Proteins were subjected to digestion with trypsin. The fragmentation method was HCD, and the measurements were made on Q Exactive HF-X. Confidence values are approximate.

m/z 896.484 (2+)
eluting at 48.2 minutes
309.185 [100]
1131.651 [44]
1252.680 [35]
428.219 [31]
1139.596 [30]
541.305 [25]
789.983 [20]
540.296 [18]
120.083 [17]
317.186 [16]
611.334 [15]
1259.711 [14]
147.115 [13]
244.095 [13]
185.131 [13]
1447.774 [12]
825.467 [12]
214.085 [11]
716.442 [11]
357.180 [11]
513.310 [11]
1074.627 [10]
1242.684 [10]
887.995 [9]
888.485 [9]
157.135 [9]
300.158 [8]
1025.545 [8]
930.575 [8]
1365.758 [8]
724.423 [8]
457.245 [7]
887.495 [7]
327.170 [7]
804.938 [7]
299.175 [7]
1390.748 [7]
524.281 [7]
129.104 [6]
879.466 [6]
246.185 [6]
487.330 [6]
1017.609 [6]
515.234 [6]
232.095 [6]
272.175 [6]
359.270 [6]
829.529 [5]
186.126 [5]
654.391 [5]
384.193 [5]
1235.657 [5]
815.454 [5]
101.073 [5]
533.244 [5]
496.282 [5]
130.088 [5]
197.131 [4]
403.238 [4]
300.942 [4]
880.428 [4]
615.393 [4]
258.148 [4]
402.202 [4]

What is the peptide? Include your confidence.
GSSLGMQGGSTLTQQLVK [90%]

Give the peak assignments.
1131.651 = y(11), 1259.711 = y(12), 147.115 = y(1), 1447.774 = y(14), 214.085 = b(3)-H2O, 716.442 = y(6), 1074.627 = y(10), 1242.684 = y(12)-NH3, 930.575 = y(8), 327.170 = b(4)-H2O, 1390.748 = y(13), 129.104 = y(1)-H2O, 246.185 = y(2), 487.330 = y(4), 1017.609 = y(9), 515.234 = b(6)-H2O, 232.095 = b(3), 359.270 = y(3), 829.529 = y(7), 384.193 = b(5)-H2O, 815.454 = y(16)-H2O^2, 101.073 = imm(Q), 533.244 = b(6), 130.088 = y(1)-NH3, 615.393 = y(5), 258.148 = internal-SLG, 402.202 = b(5)
Another precursor seems to contribute: ALDQIINEATLAHQQK, 2+, precursor 897.00. Ions: 185.131 = b(2), 300.158 = b(3), 403.238 = y(3), 428.219 = b(4), 540.296 = y(4), 541.305 = b(5), 611.334 = y(5), 654.391 = b(6), 724.423 = y(6), 825.467 = y(7), 1025.545 = y(9), 1139.596 = y(10), 1252.680 = y(11), 1365.758 = y(12)